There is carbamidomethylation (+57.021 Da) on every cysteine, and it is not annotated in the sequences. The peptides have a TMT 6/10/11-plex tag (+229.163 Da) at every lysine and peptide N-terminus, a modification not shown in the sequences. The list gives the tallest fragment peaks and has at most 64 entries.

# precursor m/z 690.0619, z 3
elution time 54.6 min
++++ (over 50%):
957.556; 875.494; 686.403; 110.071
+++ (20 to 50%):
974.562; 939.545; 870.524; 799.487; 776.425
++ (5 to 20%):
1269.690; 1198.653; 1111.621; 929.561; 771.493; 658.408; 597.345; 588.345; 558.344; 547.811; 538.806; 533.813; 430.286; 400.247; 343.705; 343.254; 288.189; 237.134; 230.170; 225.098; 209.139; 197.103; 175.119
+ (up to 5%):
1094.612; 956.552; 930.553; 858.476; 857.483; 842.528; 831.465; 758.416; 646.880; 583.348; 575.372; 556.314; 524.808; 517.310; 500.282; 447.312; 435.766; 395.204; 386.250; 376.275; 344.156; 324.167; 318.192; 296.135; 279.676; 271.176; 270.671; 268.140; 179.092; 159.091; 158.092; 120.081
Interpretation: LSQQIASHVVSTATQLR
Estimated confidence: 0.99
Also possible: none close
Modifications: only the fixed ones | Formula: C86[13C]4H155N26[15N]O28 | Calculated monoisotopic mass: 2067.1639 Da | Precursor mass error: -0.0 ppm | Intensity explained: 88% | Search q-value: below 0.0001 | From protein: Reticulon-2 (Rtn2, O70622) | Stretches of unproven order: S11-T12, T14-L16
What each peak is: immonium H 110.071, y8 875.494, b4 686.403, b7 957.556, y7 776.425, y9 974.562, b6 870.524, b5 799.487, b7-H2O 939.545, b3 558.344, b8-H2O++ 538.806, b8++ 547.811, y1 175.119, y11 1198.653, internal SH-CO 197.103, y12 1269.690, y10 1111.621, intact tag 230.170, internal SH 225.098, internal HV-CO 209.139, a4 658.408, b9++ 597.345, a7 929.561, b2 430.286, b1 343.254, y5 588.345, internal HV 237.134, a5 771.493, y8-H2O 857.483, y9-H2O 956.552, internal SHV 324.167, internal ASH 296.135, y1-NH3 158.092, y4 517.310, b10++ 646.880, y10++ 556.314, a6 842.528, y2-NH3 271.176, b8 1094.612, y7-H2O 758.416, y4-NH3 500.282, internal SQQ 344.156, internal ASHV 395.204

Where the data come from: The material is from Mus musculus. Experimental condition: strain: C57BL/6N; sex: male and female mixed in TMT set. Digestion of the proteins employed trypsin. Fragmentation was carried out by HCD, with Orbitrap Exploris 240 as the instrument.